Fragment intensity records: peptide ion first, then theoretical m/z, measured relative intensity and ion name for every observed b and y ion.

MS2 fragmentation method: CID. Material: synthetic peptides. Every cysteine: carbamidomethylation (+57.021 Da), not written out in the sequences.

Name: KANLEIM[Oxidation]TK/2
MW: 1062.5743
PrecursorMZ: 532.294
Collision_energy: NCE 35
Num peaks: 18
200.139 7 b2
248.160 14 y2
314.182 3 b3
395.196 17 y3
408.718 7 b7^2
427.266 10 b4
432.728 7 y7^2
459.242 10 b8^2
468.247 7 y8^2
508.280 41 y4
556.309 21 b5
637.323 38 y5
669.393 17 b6
750.407 24 y6
816.428 17 b7
864.450 59 y7
917.476 14 b8
935.487 100 y8

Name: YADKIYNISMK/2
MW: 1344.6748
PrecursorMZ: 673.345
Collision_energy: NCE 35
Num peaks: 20
235.108 5 b2
278.153 7 y2
350.135 11 b3
365.185 17 y3
478.269 26 y4
498.781 23 y8^2
534.772 1 b9^2
556.294 39 y9^2
591.314 60 b5
592.312 44 y5
600.292 6 b10^2
754.377 9 b6
755.376 100 y6
868.420 75 b7
981.504 11 b8
996.555 13 y8
1068.536 8 b9
1111.582 16 y9
1182.619 5 y10
1199.577 10 b10

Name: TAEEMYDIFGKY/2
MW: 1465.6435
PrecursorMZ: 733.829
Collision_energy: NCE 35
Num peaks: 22
302.135 11 b3
310.176 14 y2
367.198 55 y3
371.692 2 y6^2
431.177 15 b4
514.266 100 y4
562.218 33 b5
627.350 19 y5
643.292 18 b11^2
647.787 24 y10^2
683.305 2 y11^2
725.281 38 b6
742.377 27 y6
840.308 25 b7
905.440 57 y7
953.392 63 b8
1036.481 33 y8
1100.460 63 b9
1157.482 24 b10
1165.523 32 y9
1285.577 29 b11
1294.566 31 y10